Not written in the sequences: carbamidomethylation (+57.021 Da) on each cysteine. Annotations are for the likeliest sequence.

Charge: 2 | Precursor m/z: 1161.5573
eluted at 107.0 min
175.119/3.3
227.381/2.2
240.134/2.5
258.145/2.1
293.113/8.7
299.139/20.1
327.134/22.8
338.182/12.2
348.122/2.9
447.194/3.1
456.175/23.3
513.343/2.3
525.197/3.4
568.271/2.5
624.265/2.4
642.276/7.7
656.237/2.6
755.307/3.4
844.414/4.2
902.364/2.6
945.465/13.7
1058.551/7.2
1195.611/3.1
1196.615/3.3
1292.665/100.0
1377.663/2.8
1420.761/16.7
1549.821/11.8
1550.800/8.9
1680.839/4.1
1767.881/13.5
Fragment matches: 175.119: y1, 338.182: y2, 568.271: y4, 844.414: y6, 945.465: y7, 1058.551: y8, 1195.611: y9, 1292.665: y10, 1420.761: y11, 1549.821: y12, 1680.839: y13, 1767.881: y14, 327.134: b2, 456.175: b3, 642.276: b5, 902.364: b7, 1377.663: b11, 624.265: b5-H2O, 755.307: b6-H2O, 299.139: a2, 240.134: EK-H2O internal, 258.145: EK internal, 293.113: YE internal, 348.122: SME internal, 447.194: EVSM internal, 1196.615: y9+i
Best candidate: YYEVSMEKPHLTYLTEYR
Match probability: 99%
Modified residues: none; Calculated mass: 2321.1038 Da; Precursor mass error: -1.6 ppm; Matched intensity: 94%; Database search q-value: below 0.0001; Taxon: Mus musculus; Measured neutral mass: 2321.100 Da; Stretches of unproven order: Y13-L14, T15-E16

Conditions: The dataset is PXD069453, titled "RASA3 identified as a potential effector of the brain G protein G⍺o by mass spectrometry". Sampled organism(s): Mus musculus. The sample: material: whole brain lysate immunoprecipitate; treatment: control IgG IP; extract: gel plug in-gel tryptic digest. Proteolytic enzyme: trypsin. Instrument | Q Exactive Plus.